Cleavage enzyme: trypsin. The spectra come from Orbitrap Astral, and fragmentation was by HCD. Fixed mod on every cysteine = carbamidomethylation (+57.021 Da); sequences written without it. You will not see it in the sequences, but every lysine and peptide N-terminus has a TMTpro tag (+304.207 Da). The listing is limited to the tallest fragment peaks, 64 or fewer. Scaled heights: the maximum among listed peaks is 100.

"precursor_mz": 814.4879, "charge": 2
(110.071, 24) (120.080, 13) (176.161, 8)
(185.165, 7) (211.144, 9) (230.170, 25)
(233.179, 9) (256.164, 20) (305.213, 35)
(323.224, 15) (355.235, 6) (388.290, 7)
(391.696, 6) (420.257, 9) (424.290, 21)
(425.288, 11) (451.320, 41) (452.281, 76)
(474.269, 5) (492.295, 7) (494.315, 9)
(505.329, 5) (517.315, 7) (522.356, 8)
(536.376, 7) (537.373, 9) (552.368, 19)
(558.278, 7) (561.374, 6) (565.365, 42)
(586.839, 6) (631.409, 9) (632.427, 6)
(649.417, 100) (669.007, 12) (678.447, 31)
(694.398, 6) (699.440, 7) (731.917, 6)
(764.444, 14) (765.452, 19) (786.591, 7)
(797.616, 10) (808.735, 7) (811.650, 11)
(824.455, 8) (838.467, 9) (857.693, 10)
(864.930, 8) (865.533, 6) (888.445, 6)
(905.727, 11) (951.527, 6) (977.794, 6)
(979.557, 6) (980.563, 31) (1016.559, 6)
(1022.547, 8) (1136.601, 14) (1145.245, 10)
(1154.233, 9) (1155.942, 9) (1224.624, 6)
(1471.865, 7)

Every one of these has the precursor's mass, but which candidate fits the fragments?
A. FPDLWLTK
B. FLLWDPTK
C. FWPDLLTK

Candidate B, FLLWDPTK.

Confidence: 0.99
Labelled peaks: 120.080 (imm F), 305.213 (cleaved tag), 424.290 (a1), 451.320 (y1), 452.281 (b1), 537.373 (a2), 552.368 (y2), 565.365 (b2), 631.409 (y3-H2O), 649.417 (y3), 678.447 (b3), 764.444 (y4), 979.557 (b5)